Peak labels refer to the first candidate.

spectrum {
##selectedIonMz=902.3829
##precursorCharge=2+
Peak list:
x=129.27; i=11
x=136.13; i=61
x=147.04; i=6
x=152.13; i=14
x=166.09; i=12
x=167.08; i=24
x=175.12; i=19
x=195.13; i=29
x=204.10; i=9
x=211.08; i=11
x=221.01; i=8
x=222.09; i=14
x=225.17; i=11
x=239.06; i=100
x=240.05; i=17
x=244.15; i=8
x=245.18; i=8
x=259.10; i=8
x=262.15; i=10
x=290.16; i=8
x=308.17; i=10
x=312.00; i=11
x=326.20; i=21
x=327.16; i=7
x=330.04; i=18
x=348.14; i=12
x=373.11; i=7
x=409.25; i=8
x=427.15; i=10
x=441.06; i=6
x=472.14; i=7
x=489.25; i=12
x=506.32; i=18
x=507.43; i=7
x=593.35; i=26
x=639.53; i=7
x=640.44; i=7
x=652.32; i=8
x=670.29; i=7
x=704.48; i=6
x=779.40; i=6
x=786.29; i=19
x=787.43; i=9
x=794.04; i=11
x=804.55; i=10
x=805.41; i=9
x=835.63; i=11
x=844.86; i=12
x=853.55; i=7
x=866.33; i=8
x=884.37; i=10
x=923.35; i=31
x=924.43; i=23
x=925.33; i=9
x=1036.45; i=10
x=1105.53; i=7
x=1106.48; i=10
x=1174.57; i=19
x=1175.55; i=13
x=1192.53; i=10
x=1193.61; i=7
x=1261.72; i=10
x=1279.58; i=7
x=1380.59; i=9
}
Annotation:
- 175.12: y1
- 262.15: y2
- 506.32: y4
- 593.35: y5
- 779.40: y7
- 866.33: y8
- 923.35: y9
- 1036.45: y10
- 239.06: b2
- 326.20: b3
- 427.15: b4
- 244.15: y2-H2O
- 245.18: y2-NH3
- 489.25: y4-NH3
- 704.48: y6-H2O
- 1105.53: y11-H3PO4
- 1192.53: y12-H3PO4
- 1279.58: y13-H3PO4
- 1380.59: y14-H3PO4
- 221.01: b2-H2O
- 222.09: b2-NH3
- 308.17: b3-H2O
- 670.29: b7-H3PO4
- 211.08: a2
- 409.25: y3 or b4-H2O
- 507.43: y4+i
- 924.43: y9+i
Peptide: THSTSSS[Phospho]IGSGESPFSR
Reliability: 50%
Also possible: THSTSS[Phospho]SIGSGESPFSR, probability 35%; THSTS[Phospho]SSIGSGESPFSR, probability 15%
The site of the modification is ambiguous.
Source protein: Protein NDRG3 (Ndrg3, Q9QYF9)
Position in protein: 329-345

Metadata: Taxonomy: Mus musculus. Instrument for these spectra: Orbitrap Fusion Lumos. Fragments were measured at unit resolution, so match them within 0.5 m/z.